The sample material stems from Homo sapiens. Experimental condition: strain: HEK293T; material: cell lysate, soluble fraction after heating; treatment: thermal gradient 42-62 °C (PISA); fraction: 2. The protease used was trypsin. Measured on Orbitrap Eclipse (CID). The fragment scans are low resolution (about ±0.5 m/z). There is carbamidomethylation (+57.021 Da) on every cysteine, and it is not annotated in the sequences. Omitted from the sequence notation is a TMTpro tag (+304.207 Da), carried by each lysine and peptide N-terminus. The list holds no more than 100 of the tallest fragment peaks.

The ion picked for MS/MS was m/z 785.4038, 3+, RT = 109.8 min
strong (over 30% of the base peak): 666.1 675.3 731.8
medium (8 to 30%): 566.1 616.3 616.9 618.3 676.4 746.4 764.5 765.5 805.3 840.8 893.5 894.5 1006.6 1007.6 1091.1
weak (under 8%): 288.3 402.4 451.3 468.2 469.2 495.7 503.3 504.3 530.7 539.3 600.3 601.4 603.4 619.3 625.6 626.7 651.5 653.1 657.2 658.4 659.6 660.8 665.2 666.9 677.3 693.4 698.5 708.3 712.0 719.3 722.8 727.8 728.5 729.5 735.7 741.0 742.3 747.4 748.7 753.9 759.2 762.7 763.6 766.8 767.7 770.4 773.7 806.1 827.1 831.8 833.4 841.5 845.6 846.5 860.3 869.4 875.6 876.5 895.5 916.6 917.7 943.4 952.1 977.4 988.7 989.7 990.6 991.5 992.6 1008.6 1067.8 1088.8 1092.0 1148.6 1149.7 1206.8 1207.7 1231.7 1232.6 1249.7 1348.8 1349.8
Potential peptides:
- MQEAPESATVIFAGDTNLR (near certain)
Modified residues: only the fixed ones
Formula: C95[13C]7H165N25[15N]2O34S
Calculated monoisotopic mass: 2353.1909 Da
Precursor mass error: -0.5 ppm
Cleavages seen: 8 of 18
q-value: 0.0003
Protein: Tyrosyl-DNA phosphodiesterase 2 (TDP2, O95551)
Location: 248-266
Ion assignments: 402.4 y3, 503.3 y4, 618.3 y5, 675.3 y6, 746.4 y7, 893.5 y8, 1006.6 y9, 764.5 b4, 1348.8 b10, 731.8 b11^2, 805.3 b12^2, 840.8 b13^2, 1231.7 b9-H2O, 616.3 b9-H2O^2, 666.1 b10-H2O^2, 765.5 b4 isotope, 1232.6 b9-H2O isotope